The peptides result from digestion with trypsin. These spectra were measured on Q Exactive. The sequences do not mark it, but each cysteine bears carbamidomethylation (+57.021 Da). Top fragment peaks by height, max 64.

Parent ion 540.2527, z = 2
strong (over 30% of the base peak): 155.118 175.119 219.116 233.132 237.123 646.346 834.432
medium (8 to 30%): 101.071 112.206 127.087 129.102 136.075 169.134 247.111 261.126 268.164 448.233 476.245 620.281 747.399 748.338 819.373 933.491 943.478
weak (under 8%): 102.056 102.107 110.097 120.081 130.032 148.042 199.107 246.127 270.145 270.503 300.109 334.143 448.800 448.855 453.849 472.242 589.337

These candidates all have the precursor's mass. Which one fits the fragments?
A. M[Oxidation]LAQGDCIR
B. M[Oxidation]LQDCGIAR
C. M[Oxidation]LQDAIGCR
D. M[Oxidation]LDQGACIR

A (M[Oxidation]LAQGDCIR).

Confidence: 99%
Annotated peaks:
101.071 → imm. Q
175.119 → y1
233.132 → a2
261.126 → b2
268.164 → b3-CH4SO
448.233 → y3
620.281 → y5
748.338 → y6
819.373 → y7
Likely co-fragmented peptide: M[Oxidation]VSTGITAER, 2+, precursor 540.77. Ions: b2 247.111, b3 334.143, y4 476.245, y6 646.346, y7 747.399, y8 834.432